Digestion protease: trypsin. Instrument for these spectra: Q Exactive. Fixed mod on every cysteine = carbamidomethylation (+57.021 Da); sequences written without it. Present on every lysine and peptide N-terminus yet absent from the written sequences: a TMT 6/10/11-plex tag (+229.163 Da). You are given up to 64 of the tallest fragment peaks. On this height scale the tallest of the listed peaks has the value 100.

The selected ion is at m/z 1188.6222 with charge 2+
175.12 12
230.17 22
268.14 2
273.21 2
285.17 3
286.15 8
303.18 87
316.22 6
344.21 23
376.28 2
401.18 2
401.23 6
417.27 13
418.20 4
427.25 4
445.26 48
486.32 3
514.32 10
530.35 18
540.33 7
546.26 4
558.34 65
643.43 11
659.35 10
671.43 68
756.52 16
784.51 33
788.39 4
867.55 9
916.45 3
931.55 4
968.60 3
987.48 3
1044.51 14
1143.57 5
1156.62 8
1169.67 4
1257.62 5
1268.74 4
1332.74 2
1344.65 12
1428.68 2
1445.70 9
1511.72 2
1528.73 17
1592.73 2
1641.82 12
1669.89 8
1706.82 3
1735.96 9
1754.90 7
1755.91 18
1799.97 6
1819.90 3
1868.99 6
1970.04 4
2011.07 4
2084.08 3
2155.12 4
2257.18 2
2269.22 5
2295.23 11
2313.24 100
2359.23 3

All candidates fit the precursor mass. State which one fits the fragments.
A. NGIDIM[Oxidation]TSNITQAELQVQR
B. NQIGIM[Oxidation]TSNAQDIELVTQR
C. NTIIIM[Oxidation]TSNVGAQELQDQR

Final answer: C, NTIIIM[Oxidation]TSNVGAQELQDQR.

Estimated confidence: high
Peak identities: 175.12 [y1], 303.18 [y2], 418.20 [y3], 546.26 [y4], 659.35 [y5], 788.39 [y6], 916.45 [y7], 987.48 [y8], 1044.51 [y9], 1143.57 [y10], 1257.62 [y11], 1344.65 [y12], 1445.70 [y13], 1592.73 [y14], 344.21 [b1], 445.26 [b2], 558.34 [b3], 671.43 [b4], 784.51 [b5], 931.55 [b6], 1332.74 [b10], 285.17 [y2-H2O], 286.15 [y2-NH3], 401.18 [y3-NH3], 1428.68 [y13-NH3], 1528.73 [y14-CH4SO], 1641.82 [y15-CH4SO], 1754.90 [y16-CH4SO], 427.25 [b2-H2O], 540.33 [b3-H2O], 867.55 [b6-CH4SO], 968.60 [b7-CH4SO], 1169.67 [b9-CH4SO], 1268.74 [b10-CH4SO], 316.22 [a1], 417.27 [a2], 530.35 [a3], 643.43 [a4], 756.52 [a5], 1156.62 [precursor-CH4SO 2+], 230.17 [whole tag]